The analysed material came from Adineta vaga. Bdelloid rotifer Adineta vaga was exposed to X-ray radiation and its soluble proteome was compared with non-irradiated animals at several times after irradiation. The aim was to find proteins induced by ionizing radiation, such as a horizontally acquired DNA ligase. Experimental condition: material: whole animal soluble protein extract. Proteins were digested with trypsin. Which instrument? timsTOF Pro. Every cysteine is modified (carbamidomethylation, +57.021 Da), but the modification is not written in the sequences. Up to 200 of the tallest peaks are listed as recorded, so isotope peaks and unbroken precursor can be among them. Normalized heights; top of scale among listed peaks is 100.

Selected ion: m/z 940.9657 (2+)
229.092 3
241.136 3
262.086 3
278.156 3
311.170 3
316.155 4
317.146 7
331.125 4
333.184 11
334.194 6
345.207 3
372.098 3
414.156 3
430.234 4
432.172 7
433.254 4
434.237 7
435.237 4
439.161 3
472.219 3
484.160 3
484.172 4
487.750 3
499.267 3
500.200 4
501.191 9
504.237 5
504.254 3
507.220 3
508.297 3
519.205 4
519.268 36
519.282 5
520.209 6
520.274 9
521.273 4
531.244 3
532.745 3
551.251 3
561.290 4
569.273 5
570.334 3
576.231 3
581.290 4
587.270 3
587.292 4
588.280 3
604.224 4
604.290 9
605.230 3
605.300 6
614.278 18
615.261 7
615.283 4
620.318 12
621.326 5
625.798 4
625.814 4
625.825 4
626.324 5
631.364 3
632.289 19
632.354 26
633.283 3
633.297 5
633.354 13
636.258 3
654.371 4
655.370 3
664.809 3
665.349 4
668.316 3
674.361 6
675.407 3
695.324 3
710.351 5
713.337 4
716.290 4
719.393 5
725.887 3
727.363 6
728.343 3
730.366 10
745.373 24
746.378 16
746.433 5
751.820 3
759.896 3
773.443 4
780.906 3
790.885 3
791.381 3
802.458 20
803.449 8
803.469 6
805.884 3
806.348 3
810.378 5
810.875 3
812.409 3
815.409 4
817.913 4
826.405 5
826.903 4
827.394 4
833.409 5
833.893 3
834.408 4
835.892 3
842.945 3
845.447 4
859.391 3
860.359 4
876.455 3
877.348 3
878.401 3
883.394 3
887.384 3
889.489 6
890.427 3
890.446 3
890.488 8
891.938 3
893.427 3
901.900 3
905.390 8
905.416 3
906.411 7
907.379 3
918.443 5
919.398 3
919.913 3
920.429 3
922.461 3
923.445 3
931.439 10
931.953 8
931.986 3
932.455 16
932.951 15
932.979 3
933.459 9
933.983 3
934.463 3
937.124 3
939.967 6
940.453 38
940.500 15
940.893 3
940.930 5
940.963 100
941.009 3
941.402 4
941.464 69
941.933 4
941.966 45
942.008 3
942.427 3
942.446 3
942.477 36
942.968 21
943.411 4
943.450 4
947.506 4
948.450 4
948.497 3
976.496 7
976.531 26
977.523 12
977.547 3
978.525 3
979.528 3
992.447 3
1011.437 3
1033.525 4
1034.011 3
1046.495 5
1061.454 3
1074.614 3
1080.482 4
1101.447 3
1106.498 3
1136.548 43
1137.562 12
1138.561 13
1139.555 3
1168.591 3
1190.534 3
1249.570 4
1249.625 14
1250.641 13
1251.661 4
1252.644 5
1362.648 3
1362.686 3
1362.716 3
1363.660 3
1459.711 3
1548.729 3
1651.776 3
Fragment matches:
ion	m/z
y3	333.184
y4	519.268
y5	632.354
y7	802.458
y8	889.489
y9	976.531
y10	1136.548
y11	1249.625
y12	1362.716
y15^2+	826.405
y16^2+	890.427
b3	317.146
b4	432.172
b5	519.205
b6	632.289
b7	745.373
b8	905.390
b9	992.447
b12	1249.570
b13	1362.648
b14	1548.729
b4-H2O	414.156
b5-H2O	501.191
b6-H2O	614.278
b6-NH3	615.261
b7-H2O	727.363
b7-NH3	728.343
b8-H2O	887.384
b10-H2O	1061.454
a6	604.290
p-H2O^2+	931.953
p-NH3^2+	932.455
p^2+	940.963
internal QSD	331.125
y4 isotope	520.274
y4 2nd isotope	521.273
b6-H2O isotope	615.283
b6 isotope	633.297
y5 isotope	633.354
b7 isotope	746.378
y15^2+ isotope	826.903
p-NH3^2+ isotope	932.951
p-NH3^2+ 2nd isotope	933.459
p^2+ isotope	941.464
p^2+ 2nd isotope	941.966
b13 isotope	1363.660
Assignment: TQSDSLLCSSGLIWSAR (confident, 99%)
Calculated mass: 1879.9098 Da
Precursor mass error: +3.7 ppm
Matched intensity: 48%
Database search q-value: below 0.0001
Precursor neutral mass: 1879.917 Da
Stretches of unproven order: G11-L12, S15-R17